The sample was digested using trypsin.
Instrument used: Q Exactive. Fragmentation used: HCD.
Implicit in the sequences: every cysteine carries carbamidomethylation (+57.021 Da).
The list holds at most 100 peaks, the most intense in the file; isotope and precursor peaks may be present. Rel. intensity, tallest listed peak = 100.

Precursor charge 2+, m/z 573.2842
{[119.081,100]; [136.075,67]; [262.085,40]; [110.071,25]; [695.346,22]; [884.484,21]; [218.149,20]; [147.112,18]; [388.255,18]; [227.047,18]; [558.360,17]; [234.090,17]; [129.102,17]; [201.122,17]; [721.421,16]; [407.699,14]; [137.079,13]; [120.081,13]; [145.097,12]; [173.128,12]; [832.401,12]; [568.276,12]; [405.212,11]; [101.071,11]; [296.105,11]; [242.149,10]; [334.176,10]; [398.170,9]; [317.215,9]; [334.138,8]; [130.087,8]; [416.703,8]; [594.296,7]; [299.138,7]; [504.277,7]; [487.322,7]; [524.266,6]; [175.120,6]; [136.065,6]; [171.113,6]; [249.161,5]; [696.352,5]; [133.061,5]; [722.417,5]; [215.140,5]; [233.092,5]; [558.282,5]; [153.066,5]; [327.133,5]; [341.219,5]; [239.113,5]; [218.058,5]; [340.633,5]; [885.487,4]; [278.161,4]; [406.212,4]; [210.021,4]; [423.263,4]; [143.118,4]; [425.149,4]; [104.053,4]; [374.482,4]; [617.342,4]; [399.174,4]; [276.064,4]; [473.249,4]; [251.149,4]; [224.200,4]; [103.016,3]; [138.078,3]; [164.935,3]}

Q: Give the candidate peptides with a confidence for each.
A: TCYYAVAVAK, probability 0.99

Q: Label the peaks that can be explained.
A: immonium Y = 136.075, b2 = 262.085, y8 = 884.484, y2 = 218.149, y1 = 147.112, y4 = 388.255, y6 = 558.360, a2 = 234.090, y1-H2O = 129.102, y2-NH3 = 201.122, y7 = 721.421, immonium Y isotope = 137.079, int. YAVA = 405.212, int. AVA = 242.149, int. YAV = 334.176, int. YYA = 398.170, y3 = 317.215, y1-NH3 = 130.087, y5 = 487.322, int. AVAV = 341.219, y8 isotope = 885.487, int. YAVA isotope = 406.212, b3 = 425.149, int. YYA isotope = 399.174